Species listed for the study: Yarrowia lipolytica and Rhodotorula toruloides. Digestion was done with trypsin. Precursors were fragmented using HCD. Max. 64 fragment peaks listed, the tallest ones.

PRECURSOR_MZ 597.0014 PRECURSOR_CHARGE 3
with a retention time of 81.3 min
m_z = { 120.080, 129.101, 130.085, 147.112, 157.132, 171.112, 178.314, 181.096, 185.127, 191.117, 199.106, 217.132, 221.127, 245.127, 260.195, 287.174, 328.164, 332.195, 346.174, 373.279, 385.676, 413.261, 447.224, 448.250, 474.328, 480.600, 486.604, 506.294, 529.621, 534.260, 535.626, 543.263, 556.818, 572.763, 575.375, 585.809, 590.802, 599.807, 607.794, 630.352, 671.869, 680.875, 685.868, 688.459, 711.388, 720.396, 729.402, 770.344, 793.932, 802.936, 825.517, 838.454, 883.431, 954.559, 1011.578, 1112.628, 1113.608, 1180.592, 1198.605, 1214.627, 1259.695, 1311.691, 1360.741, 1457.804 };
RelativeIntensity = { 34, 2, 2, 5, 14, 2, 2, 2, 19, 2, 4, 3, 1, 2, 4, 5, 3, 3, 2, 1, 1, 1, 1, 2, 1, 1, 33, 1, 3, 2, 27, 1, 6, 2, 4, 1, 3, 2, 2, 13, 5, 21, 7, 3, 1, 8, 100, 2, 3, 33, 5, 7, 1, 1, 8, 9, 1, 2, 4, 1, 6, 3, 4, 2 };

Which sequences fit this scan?
LAFPTFTGEHLTTLIK
Confidence in the match: 99%

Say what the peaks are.
120.080 → immonium F
129.101 → y1-H2O+
130.085 → y1-NH3+
147.112 → y1+
157.132 → a2+
171.112 → internal PT-CO
181.096 → internal PT-H2O
185.127 → b2+
199.106 → internal PT
217.132 → internal FP-CO
245.127 → internal FP
260.195 → y2+
328.164 → internal FPT-H2O
332.195 → b3+
346.174 → internal FPT
373.279 → y3+
413.261 → y7++
447.224 → internal PTFT
474.328 → y4+
486.604 → y13+++
506.294 → y9++
535.626 → y14+++
556.818 → y10++
575.375 → y5+
630.352 → y11++
671.869 → y12-H2O++
680.875 → y12++
688.459 → y6+
720.396 → y13-H2O++
729.402 → y13++
793.932 → y14-H2O++
802.936 → y14++
825.517 → y7+
838.454 → y15++
954.559 → y8+
1011.578 → y9+
1112.628 → y10+
1214.627 → b11+
1259.695 → y11+
1360.741 → y12+
1457.804 → y13+